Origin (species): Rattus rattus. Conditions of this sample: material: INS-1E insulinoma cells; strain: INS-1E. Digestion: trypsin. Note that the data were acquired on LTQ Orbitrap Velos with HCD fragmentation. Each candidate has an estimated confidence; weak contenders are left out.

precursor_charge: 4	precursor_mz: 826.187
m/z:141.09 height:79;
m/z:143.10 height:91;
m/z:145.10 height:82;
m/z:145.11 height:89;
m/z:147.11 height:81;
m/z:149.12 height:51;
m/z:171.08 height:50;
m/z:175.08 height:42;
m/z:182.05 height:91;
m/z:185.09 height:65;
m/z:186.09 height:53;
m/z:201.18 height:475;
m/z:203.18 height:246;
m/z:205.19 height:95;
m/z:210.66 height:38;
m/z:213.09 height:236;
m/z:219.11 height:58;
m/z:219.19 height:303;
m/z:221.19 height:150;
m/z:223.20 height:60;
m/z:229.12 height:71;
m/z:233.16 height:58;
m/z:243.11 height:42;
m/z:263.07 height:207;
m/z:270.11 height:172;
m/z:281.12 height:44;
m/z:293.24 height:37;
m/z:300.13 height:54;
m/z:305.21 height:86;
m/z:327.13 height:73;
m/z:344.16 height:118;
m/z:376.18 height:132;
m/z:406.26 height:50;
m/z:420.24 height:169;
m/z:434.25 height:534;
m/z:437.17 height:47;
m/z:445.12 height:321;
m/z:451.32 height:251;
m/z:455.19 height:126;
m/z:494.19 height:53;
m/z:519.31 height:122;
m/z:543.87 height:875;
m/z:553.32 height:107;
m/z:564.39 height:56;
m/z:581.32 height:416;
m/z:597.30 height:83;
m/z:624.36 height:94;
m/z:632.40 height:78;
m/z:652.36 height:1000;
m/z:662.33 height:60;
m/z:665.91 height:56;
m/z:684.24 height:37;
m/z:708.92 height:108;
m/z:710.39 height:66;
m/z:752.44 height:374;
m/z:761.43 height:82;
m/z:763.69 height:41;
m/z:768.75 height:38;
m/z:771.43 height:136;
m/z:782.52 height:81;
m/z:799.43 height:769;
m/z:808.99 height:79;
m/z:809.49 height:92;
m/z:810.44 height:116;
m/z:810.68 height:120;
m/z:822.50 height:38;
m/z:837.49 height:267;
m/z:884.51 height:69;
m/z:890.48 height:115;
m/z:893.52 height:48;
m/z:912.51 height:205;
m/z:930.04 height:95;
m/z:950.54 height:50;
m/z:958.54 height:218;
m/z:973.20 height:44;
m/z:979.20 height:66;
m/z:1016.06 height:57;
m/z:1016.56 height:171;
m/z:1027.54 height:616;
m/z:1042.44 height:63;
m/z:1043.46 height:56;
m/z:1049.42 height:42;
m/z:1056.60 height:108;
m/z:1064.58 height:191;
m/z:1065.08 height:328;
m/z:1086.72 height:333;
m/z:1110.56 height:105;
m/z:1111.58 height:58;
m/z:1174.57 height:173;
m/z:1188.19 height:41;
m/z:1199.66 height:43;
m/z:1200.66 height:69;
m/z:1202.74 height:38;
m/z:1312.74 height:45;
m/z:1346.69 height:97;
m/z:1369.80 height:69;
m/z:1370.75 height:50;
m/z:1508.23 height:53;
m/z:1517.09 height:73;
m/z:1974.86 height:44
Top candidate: [+304.2054]-EFAFLDM[+15.9949]PDGGQGISSQDGPLRVLK[+304.2054], 99%
Modifications: an iTRAQ 8-plex tag on the N-terminus, oxidation on M7 and an iTRAQ 8-plex tag on K25 | Molecular formula: C132[13C]14H233N37[15N]2O45S | Theoretical neutral mass: 3300.7274 Da | Intensity explained: 62% | Backbone bonds with an ion: 15 of 24 | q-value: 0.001 | Source protein: Gasdermin E (Gsdme, F1MAG0) | Residues: 262-286 | Residues the ladder does not order: G11-Q12, G13-I14, S16-D18, G19-L24
Assignments:
185.09: PD-CO internal
186.09: GQ internal
213.09: PD internal
219.11: FA internal
229.12: LD internal
243.11: GGQ internal
263.07: DM[+15.9949] internal
270.11: PDG internal
300.13: GGQG internal
305.21: whole tag
327.13: PDGG internal
376.18: FLD internal
406.26: a1+
434.25: b1+
451.32: y1+
455.19: PDGGQ internal
543.87: y7++
553.32: a2+
581.32: b2+
624.36: a3+
652.36: b3+
708.92: y10++
752.44: y11++
771.43: a4+
799.43: b4+
837.49: y13++
884.51: a5+
912.51: b5+
930.04: y15++
958.54: y16++
1016.06: y17++
1027.54: b6+
1064.58: y18++
1065.08: y18++ isotope
1086.72: y7+
1110.56: b7-CH4SO+
1111.58: b7-CH4SO+ isotope
1174.57: b7+